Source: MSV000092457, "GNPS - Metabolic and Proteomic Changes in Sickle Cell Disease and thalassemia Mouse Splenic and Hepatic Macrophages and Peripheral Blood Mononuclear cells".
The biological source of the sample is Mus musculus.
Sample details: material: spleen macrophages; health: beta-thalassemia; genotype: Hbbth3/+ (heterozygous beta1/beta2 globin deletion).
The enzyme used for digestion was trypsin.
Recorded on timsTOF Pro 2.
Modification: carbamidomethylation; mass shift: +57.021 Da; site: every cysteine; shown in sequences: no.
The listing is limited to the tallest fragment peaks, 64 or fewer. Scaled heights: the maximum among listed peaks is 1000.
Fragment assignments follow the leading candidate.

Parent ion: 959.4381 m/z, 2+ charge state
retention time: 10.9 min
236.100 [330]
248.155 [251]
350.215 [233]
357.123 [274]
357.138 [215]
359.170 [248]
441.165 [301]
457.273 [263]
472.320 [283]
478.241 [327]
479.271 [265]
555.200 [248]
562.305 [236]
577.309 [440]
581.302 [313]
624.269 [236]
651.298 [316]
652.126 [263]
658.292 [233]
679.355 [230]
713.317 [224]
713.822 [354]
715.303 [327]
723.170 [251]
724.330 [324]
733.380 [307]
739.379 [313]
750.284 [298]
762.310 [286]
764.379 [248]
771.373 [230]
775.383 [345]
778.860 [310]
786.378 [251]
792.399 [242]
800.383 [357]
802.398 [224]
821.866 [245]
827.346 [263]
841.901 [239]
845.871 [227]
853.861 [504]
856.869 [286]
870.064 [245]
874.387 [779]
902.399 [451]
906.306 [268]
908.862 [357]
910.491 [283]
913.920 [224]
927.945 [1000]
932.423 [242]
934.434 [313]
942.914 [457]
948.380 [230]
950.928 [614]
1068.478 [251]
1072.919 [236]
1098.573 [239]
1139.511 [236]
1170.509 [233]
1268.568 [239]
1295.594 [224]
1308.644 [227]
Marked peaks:
577.309  y5
775.383  y8-NH3
792.399  y8
845.871  y16 2+
874.387  y17 2+
950.928  prec-NH3 2+
1295.594  y13
Best hit: GIGHEESESAESGAVETTK
Certainty: high, 90%
Chemical formula: C77H124N22O35
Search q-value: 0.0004
Protein: Interferon-gamma-inducible GTPase 10 (Gm12250, Q0GUM3)
Position in protein: 90-108
Taxon: Mus musculus
Measured neutral mass: 1916.862 Da
Order taken from the database: G1-I2, H4-E6, S7-E11, S12-A14, V15-K19